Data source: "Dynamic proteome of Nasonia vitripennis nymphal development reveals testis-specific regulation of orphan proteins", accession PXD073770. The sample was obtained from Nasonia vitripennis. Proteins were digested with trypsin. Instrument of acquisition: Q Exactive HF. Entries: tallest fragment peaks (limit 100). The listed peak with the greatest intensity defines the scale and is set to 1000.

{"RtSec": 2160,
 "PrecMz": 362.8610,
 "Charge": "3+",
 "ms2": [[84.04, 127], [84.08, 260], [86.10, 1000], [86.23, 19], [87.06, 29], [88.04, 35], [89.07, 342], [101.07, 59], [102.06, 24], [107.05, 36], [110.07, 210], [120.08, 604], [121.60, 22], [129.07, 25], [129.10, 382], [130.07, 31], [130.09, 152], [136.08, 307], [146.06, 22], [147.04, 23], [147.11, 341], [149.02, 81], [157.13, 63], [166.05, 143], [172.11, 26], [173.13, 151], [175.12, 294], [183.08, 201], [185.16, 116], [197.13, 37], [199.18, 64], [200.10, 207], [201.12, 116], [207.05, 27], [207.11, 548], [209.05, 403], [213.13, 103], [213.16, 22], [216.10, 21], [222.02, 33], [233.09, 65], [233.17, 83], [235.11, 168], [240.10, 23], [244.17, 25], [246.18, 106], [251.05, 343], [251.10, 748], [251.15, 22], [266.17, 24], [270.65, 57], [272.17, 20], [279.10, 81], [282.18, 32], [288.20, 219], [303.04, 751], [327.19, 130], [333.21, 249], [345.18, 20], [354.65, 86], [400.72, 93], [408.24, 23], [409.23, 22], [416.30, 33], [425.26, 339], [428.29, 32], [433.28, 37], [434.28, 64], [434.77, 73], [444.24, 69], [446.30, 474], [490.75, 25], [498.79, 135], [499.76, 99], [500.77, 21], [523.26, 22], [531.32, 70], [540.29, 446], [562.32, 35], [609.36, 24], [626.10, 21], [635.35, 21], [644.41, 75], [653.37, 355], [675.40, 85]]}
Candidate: AQSFIDHIR
Probability: 0.99
Calculated mass: 1085.5618 Da; Matched intensity: 37%; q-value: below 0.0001; Taxon: Nasonia vitripennis; Neutral mass: 1085.561 Da
Fragment matches:
84.04	imm(Q-NH3)
86.10	imm(L/I)
88.04	imm(D)
101.07	imm(Q)
110.07	imm(H)
120.08	imm(F)
172.11	a_2
175.12	y_1
183.08	b_2-NH3
200.10	b_2
213.13	y_3²⁺
270.65	y_4²⁺
288.20	y_2
327.19	y_5²⁺
400.72	y_6²⁺
408.24	y_3-NH3
425.26	y_3
444.24	y_7²⁺
499.76	y_8-NH3²⁺
523.26	y_4-NH3
540.29	y_4
653.37	y_5